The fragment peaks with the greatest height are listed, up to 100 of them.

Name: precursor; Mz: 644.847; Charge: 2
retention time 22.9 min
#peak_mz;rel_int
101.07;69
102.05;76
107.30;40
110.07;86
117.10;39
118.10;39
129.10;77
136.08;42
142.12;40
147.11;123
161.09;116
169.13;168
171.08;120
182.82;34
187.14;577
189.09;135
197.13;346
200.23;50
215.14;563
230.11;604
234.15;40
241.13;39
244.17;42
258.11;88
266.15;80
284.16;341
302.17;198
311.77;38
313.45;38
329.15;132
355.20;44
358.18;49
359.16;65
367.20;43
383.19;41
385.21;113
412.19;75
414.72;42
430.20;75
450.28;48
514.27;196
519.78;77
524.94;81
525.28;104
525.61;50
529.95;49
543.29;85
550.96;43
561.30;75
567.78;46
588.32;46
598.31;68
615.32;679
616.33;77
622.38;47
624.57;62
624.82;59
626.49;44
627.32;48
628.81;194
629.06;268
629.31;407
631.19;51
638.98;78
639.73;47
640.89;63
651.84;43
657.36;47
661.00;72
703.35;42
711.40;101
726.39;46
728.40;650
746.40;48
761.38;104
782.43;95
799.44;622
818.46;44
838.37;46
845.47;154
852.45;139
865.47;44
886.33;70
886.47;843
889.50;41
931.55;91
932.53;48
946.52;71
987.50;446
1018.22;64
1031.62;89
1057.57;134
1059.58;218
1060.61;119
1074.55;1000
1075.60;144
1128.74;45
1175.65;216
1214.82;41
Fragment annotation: 230.11 (y2), 358.18 (y3), 514.27 (y4), 615.32 (y5), 728.40 (y6), 799.44 (y7), 886.47 (y8), 1074.55 (y10), 215.14 (b2), 302.17 (b3), 1059.58 (b10), 197.13 (b2-H2O), 284.16 (b3-H2O), 385.21 (b4-H2O), 187.14 (a2), 161.09 (int(TS-CO)), 171.08 (int(TS-H2O)), 189.09 (int(TS)), 101.07 (Q immonium)
Putative peptide: LTSTSAITRQPN
Estimated probability: 99%
Chemical formula: C53H93N17O20
Source protein: Phosphofurin acidic cluster sorting protein 1 (PACS1, Q6VY07)
Position in protein: 318-329
Observed mass: 1287.679 Da
Order taken from the database: L1-T2, P11-N12

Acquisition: The sample was prepared from Homo sapiens. Tandem mass spectra were obtained by HCD.